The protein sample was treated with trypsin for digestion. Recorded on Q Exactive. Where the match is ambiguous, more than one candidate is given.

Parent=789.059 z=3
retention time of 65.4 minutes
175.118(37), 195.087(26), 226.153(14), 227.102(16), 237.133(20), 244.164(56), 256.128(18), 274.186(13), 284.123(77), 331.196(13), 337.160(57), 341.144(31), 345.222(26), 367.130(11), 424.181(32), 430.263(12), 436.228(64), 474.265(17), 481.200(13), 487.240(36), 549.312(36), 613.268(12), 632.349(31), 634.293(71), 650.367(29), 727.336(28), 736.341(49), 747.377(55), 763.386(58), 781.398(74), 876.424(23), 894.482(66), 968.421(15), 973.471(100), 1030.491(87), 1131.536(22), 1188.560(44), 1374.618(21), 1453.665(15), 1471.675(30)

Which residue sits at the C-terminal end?
Arginine, symbol R.

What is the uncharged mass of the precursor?
It comes to 2364.155 Da, via (m/z − 1.00728) × 3.

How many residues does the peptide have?
Length: 22 residues.

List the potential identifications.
{"AQHVITMIPGEGTGPEIC(+57.02)EAVR": "99%"}

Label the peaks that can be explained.
175.118 y1 | 227.102 int PE | 237.133 int HV | 256.128 int TGP | 274.186 y2 | 284.123 int PGE | 337.160 b3 | 341.144 int PGEG | 345.222 y3 | 436.228 b4 | 474.265 y4 | 487.240 y8(2+) | 549.312 b5 | 632.349 b6-H2O | 634.293 y5 | 727.336 y14-H2O(2+) | 736.341 y14(2+) | 747.377 y6 | 763.386 b7-H2O | 781.398 b7 | 876.424 y7 | 894.482 b8 | 973.471 y8 | 1030.491 y9 | 1131.536 y10 | 1188.560 y11 | 1374.618 y13 | 1453.665 y14-H2O | 1471.675 y14

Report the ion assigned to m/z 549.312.
m/z 549.312 corresponds to b5, i.e. the first 5 residues (AQHVI), charge 1+.

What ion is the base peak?
What appears at m/z 973.471 is y8, namely the last 8 residues (PEICEAVR), charge 1+.

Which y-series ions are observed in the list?
y1, y2, y3, y4, y5, y6, y7, y8, y9, y10, y11, y13 and y14.